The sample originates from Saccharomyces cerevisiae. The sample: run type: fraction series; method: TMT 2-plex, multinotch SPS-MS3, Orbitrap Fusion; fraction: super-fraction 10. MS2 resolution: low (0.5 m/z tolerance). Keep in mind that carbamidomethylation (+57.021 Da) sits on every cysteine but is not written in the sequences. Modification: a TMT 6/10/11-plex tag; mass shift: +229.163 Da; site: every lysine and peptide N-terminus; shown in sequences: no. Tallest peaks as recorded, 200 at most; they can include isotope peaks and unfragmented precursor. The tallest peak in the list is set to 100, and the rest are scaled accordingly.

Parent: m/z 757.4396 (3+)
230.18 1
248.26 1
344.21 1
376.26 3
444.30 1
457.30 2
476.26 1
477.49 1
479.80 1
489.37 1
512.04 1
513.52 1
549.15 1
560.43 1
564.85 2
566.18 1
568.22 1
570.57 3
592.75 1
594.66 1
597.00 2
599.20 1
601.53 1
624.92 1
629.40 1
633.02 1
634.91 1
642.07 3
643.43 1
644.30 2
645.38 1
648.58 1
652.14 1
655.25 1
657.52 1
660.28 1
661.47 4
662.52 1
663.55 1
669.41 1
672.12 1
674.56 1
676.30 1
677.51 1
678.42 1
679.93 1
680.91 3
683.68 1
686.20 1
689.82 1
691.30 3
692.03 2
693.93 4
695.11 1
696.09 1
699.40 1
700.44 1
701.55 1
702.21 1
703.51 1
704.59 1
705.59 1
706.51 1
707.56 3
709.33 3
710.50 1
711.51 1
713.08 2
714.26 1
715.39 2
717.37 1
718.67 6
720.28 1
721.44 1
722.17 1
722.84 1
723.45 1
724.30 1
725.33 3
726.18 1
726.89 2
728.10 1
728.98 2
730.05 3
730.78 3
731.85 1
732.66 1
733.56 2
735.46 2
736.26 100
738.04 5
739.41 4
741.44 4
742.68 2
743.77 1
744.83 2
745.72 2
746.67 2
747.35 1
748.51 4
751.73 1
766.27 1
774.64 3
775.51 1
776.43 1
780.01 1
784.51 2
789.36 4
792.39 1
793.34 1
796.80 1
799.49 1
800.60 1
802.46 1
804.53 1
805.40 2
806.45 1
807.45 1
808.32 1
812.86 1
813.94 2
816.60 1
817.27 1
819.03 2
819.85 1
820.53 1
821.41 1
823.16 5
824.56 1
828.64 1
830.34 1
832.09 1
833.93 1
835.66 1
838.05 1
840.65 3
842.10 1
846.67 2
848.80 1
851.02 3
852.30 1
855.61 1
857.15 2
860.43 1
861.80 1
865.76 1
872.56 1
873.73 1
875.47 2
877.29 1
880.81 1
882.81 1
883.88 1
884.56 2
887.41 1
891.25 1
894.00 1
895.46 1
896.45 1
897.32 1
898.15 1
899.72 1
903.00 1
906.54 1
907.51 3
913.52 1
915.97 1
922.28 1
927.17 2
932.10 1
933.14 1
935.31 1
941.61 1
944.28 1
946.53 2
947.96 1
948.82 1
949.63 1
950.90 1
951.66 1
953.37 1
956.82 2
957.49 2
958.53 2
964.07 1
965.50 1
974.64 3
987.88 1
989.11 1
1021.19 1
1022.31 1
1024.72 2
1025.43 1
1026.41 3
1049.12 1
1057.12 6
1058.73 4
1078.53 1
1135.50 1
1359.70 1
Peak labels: no assignments
Peptide candidates: no confident match
Measured neutral mass: 2269.297 Da